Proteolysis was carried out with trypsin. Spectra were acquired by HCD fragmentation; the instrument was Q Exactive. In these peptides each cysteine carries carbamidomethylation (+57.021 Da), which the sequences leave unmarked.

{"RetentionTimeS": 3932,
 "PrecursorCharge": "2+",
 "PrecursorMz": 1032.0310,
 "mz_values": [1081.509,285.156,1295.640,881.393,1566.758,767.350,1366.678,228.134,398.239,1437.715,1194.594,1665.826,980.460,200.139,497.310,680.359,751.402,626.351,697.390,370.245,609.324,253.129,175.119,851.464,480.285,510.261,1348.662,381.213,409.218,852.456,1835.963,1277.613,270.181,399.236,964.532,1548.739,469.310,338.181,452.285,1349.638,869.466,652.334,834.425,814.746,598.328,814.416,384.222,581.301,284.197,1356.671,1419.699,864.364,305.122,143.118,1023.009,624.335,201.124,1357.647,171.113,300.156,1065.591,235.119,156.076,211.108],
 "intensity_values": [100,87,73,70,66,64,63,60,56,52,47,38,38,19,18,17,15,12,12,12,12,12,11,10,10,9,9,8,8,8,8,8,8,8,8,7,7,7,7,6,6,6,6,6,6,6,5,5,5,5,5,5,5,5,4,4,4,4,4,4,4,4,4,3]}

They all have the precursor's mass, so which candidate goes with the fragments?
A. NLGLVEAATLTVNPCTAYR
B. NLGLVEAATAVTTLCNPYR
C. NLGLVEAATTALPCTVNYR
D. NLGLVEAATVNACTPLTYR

Answer: A
A count of matched b and y ions gives 20 for A, 16 for B, 17 for C and 16 for D.

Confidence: high
Fragment ions: [(175.119, "y1"), (338.181, "y2"), (409.218, "y3"), (767.350, "y6"), (881.393, "y7"), (980.460, "y8"), (1081.509, "y9"), (1194.594, "y10"), (1295.640, "y11"), (1366.678, "y12"), (1437.715, "y13"), (1566.758, "y14"), (1665.826, "y15"), (228.134, "b2"), (285.156, "b3"), (398.239, "b4"), (497.310, "b5"), (626.351, "b6"), (697.390, "b7"), (869.466, "b9"), (864.364, "y7-NH3"), (1348.662, "y12-H2O"), (1419.699, "y13-H2O"), (1548.739, "y14-H2O"), (211.108, "b2-NH3"), (381.213, "b4-NH3"), (480.285, "b5-NH3"), (609.324, "b6-NH3"), (680.359, "b7-NH3"), (751.402, "b8-NH3"), (851.464, "b9-H2O"), (1065.591, "b11-H2O"), (200.139, "a2"), (370.245, "a4"), (469.310, "a5"), (143.118, "internal LG-CO"), (171.113, "internal LG"), (201.124, "internal TV"), (270.181, "internal GLV"), (284.197, "internal LGL"), (300.156, "internal VEA")]